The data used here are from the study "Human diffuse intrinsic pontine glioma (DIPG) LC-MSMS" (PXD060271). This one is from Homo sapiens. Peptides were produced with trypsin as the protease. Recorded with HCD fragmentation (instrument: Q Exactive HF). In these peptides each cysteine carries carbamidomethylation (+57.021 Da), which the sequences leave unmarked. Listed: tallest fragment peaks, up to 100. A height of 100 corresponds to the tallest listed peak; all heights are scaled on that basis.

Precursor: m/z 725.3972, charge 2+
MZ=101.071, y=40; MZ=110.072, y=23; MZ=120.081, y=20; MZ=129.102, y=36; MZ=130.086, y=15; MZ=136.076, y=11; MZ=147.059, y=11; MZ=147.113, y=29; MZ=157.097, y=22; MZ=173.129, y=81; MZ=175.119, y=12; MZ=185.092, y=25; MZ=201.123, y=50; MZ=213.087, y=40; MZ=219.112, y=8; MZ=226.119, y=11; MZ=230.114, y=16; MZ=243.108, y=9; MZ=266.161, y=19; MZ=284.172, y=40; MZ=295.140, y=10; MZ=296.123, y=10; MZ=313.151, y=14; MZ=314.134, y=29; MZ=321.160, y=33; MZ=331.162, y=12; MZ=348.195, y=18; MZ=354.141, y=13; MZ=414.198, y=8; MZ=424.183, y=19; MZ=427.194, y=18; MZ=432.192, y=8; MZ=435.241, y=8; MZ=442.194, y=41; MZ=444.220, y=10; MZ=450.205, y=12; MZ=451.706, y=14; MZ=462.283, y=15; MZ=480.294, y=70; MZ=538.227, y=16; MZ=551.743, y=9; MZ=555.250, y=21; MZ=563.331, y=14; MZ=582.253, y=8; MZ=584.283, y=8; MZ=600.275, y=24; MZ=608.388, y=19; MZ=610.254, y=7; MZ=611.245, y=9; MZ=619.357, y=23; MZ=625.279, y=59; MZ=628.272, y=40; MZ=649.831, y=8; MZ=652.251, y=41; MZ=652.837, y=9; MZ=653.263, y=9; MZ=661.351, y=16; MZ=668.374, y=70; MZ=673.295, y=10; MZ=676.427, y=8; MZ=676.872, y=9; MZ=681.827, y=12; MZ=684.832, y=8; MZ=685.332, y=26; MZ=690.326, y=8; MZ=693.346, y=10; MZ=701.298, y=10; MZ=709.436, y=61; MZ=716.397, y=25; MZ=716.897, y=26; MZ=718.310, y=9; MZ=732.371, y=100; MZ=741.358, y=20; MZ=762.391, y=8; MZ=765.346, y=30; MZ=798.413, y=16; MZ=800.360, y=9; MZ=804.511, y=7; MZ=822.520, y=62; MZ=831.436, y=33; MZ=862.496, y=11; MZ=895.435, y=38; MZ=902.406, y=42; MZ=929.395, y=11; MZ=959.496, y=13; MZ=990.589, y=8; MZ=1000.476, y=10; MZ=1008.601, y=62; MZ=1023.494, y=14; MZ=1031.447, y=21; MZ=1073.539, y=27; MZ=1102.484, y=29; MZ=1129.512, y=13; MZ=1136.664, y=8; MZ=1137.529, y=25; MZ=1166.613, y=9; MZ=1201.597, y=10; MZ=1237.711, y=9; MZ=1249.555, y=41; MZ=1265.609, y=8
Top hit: PDTQWITKPVHK [secure]
Modified residues: none
Formula: C67H104N18O18
Bonds covered: 10 of 11
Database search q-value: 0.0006
Protein: Large ribosomal subunit protein eL15 (RPL15, P61313)
Taxon: Homo sapiens
Specificity: one end was not made by the enzyme
Order not fixed by the main ion series: P9-V10
Peak assignments: y_1 147.113, y_2 284.172, y_4 480.294, y_5 608.388, y_6 709.436, y_7 822.520, y_8 1008.601, y_9 1136.664, y_10 1237.711, y_10^2 619.357, y_11^2 676.872, b_2 213.087, b_3 314.134, b_4 442.194, b_5 628.272, b_6 741.358, b_10 1166.613, y_1-H2O 129.102, y_1-NH3 130.086, y_2-H2O 266.161, y_4-H2O 462.283, y_7-H2O 804.511, y_8-H2O 990.589, b_3-H2O 296.123, b_4-H2O 424.183, b_5-NH3 611.245, a_2 185.092, a_4 414.198, a_5 600.275, precursor-H2O^2 716.397, imm Q 101.071, imm H 110.072, precursor-H2O^2 iso1 716.897